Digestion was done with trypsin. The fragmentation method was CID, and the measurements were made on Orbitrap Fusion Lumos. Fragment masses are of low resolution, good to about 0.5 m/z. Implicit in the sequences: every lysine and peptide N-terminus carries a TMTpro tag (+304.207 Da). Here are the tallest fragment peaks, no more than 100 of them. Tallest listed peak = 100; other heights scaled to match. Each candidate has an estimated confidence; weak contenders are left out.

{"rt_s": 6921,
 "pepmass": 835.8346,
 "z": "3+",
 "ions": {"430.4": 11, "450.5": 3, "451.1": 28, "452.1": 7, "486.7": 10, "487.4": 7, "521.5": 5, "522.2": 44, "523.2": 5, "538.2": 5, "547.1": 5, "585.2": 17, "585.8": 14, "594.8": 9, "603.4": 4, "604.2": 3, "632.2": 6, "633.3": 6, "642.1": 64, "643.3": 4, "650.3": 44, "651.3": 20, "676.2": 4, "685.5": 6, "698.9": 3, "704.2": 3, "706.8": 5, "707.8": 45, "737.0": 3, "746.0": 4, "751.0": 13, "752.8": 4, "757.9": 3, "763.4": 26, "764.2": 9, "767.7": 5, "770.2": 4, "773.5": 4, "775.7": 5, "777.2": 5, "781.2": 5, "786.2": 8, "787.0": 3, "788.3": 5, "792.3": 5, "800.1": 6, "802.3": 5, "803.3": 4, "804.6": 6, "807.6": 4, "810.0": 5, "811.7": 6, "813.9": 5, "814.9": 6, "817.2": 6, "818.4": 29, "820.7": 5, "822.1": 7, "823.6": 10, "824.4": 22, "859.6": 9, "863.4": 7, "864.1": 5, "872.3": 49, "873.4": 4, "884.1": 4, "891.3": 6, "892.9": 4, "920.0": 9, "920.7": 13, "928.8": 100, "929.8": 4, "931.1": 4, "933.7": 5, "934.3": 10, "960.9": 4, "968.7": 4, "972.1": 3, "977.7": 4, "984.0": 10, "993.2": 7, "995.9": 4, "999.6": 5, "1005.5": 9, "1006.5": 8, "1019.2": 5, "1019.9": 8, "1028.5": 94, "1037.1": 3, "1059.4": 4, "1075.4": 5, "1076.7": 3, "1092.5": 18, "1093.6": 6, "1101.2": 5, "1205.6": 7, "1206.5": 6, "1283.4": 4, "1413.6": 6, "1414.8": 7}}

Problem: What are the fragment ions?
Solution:
y1	451.1
y2	522.2
y3	650.3
y4	763.4
y6	1005.5
y7	1092.5
y8	1205.6
y12²⁺	824.4
y13²⁺	859.6
b5	788.3
b6²⁺	430.4
b7²⁺	486.7
b11	1413.6
b11²⁺	707.8
b12²⁺	751.0
b14²⁺	872.3
b15²⁺	928.8
b17²⁺	1028.5
b9-H2O²⁺	585.2
b10-H2O²⁺	642.1
y1 M+1	452.1
y2 M+1	523.2
y3 M+1	651.3
y7 M+1	1093.6

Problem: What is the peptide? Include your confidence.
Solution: VEAALALQSLISNQIQAK
ID confidence: 99%

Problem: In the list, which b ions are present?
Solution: b5, b6, b7, b11, b12, b14, b15 and b17.

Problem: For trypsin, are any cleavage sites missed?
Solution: No site was missed.